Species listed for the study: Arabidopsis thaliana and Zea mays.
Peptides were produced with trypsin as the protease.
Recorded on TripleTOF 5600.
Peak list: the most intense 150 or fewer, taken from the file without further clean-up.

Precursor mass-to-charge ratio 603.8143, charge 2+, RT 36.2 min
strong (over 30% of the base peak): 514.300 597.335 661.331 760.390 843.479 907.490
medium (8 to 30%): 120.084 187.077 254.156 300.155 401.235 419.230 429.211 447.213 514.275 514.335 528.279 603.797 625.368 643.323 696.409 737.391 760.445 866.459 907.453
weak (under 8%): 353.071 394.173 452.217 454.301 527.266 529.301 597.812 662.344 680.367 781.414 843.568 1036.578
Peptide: EGIFVM[+15.9949]PIER - very high
Modifications: oxidation on M6 | Formula: C54H87N13O16S | Observed mass: 1205.614 Da
Ion assignments:
120.08,imm(F)
187.08,b2
300.16,b3
394.17,int(FVM[+15.9949])
419.23,a4
429.21,b4-H2O
447.21,b4
514.30,y4
528.28,b5-H2O
597.34,y5-CH4SO
643.32,y5-H2O
661.33,y5
662.34,y5 isotope
696.41,y6-CH4SO
760.39,y6
843.48,y7-CH4SO
907.45,y7